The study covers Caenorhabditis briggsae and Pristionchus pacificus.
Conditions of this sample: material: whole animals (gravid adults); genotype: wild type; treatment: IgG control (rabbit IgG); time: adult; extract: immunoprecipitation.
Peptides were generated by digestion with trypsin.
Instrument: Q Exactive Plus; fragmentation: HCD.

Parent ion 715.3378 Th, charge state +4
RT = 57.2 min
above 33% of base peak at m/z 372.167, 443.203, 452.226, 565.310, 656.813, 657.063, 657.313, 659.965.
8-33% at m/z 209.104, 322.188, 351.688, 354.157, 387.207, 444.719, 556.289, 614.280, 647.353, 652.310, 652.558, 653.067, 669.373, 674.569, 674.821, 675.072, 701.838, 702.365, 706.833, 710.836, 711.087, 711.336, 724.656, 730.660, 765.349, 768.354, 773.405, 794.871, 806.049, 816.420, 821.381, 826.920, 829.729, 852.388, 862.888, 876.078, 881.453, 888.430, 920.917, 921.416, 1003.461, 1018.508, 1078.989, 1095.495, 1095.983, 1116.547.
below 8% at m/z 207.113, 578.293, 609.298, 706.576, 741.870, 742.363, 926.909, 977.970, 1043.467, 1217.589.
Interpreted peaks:
m/z 452.226: y4
m/z 565.310: y5 +I
m/z 702.365: y6 +H
m/z 351.688: y6 2+
m/z 773.405: y7 +A
m/z 387.207: y7 2+
m/z 888.430: y8 +D
m/z 444.719: y8 2+
m/z 1003.461: y9 +D
m/z 1116.547: y10 +I
m/z 1217.589: y11 +T
m/z 609.298: y11 2+
m/z 701.838: y13 2+ +GQ
m/z 794.871: y15 2+ +AN(+0.98)
m/z 852.388: y16 2+ +D
m/z 920.917: y17 2+ +H
m/z 614.280: y17 3+
m/z 659.965: y18 3+ +H
m/z 1095.495: y20 2+ +PD
m/z 730.660: y20 3+
m/z 768.354: y21 3+ +L
m/z 806.049: y22 3+ +I
m/z 829.729: y23 3+ +A
m/z 656.813: y24 4+ +H
m/z 674.569: y25 4+ +A
m/z 372.167: b3 +YAH
m/z 443.203: b4 +A
m/z 556.289: b5 +I
m/z 669.373: b6 +L
m/z 881.453: b8 +PD
m/z 1018.508: b9 +H
m/z 578.293: b10 2+ +H
m/z 821.381: b15 2+
m/z 1043.467: b19 2+
m/z 1078.989: b20 2+ +A
m/z 765.349: b21 3+ +H
m/z 354.157: b3-H2O
m/z 862.888: b16-H2O 2+
m/z 207.113: a2
m/z 710.836: prec-H2O 4+
m/z 711.087: prec-NH3 4+
m/z 209.104: int. AH
m/z 322.188: int. HAI
m/z 657.063: y24 4+ 13C
m/z 657.313: y24 4+ 13C2
m/z 674.821: y25 4+ 13C
m/z 675.072: y25 4+ 13C2
m/z 711.336: prec-NH3 4+ 13C
m/z 921.416: y17 2+ 13C
Best hit: YAHAILPDHHDAN(+0.98)GQTIDDAHIGYGR - 0.98
PTMs: deamidation on N13
Monoisotopic mass: 2857.3168 Da
Precursor mass error: +1.8 ppm
Protein match: Uncharacterized protein (WBGene00113968, A0A2A6BKQ8)
Position in protein: 302-327
Protein's organism: Pristionchus pacificus
Neutral mass: 2857.322 Da
Order taken from the database: P7-D8, A12-N13, G14-Q15, G23-R26